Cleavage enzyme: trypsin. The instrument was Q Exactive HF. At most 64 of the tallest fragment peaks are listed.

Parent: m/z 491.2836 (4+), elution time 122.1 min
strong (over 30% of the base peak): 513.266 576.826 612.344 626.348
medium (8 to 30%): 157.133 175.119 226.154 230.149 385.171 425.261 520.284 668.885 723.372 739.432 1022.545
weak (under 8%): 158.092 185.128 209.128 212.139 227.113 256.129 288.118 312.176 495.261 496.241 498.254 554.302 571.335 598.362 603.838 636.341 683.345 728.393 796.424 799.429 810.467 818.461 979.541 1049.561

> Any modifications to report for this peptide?
The answer is no.

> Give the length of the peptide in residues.
17 residues.

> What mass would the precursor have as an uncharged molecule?
It is 1961.105 Da, since (m/z − 1.00728) × 4 gives that value.

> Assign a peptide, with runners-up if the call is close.
KPTGEILAISRIEEIHR
Probability: 99%
Other possibilities: none

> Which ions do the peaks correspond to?
y1 175.119
y2 312.176
y3 425.261
y4 554.302
y5 683.345
y6 796.424
y8^2 520.284
y9^2 576.826
y10^2 612.344
y11^2 668.885
y14^2 818.461
b2 226.154
b5 513.266
b6 626.348
b7 739.432
b8 810.467
y1-17 158.092
y8-17 1022.545
y10-17^2 603.838
b2-17 209.128
b5-17 496.241
internal LA-28 157.133
internal LA 185.128
internal PTG 256.129
internal TGE 288.118
internal PTGE 385.171
internal PTGEI 498.254

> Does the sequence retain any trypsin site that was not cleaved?
1 skipped, after R11.